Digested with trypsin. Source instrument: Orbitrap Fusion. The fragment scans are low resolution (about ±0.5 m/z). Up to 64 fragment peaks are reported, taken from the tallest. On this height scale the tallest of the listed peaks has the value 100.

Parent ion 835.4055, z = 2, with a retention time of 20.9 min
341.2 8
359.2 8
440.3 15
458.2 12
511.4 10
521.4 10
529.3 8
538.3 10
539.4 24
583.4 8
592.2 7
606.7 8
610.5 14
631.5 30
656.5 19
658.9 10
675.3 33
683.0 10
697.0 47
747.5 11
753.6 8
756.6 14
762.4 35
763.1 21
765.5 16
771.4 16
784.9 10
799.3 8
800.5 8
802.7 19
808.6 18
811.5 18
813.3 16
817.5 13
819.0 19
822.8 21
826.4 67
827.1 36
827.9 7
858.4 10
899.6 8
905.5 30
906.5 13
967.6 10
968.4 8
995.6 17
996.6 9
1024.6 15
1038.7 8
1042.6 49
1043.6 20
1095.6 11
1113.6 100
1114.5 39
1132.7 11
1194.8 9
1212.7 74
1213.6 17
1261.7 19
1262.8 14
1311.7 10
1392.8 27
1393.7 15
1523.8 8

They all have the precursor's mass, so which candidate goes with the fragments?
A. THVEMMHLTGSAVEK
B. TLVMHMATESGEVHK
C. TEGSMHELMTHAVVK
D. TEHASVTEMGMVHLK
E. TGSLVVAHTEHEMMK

Candidate E, TGSLVVAHTEHEMMK.

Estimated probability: 99%
Peaks accounted for:
y4	538.3
y5	675.3
y7	905.5
y8	1042.6
y9	1113.6
y10	1212.7
y11	1311.7
y11^2+	656.5
y13^2+	756.6
y14^2+	784.9
b4	359.2
b5	458.2
b8	765.5
b10	995.6
b11	1132.7
b12	1261.7
b12^2+	631.5
b13	1392.8
b13^2+	697.0
b14	1523.8
b14^2+	762.4
y9-H2O	1095.6
b4-H2O	341.2
b5-H2O	440.3
b6-H2O	539.4
b7-H2O	610.5
b8-H2O	747.5
b14-H2O^2+	753.6
a6	529.3
a10	967.6
parent-H2O^2+	826.4
y7 M+1	906.5
b10 M+1	996.6
y8 M+1	1043.6
y9 M+1	1114.5
y10 M+1	1213.6
b12 M+1	1262.8
b13 M+1	1393.7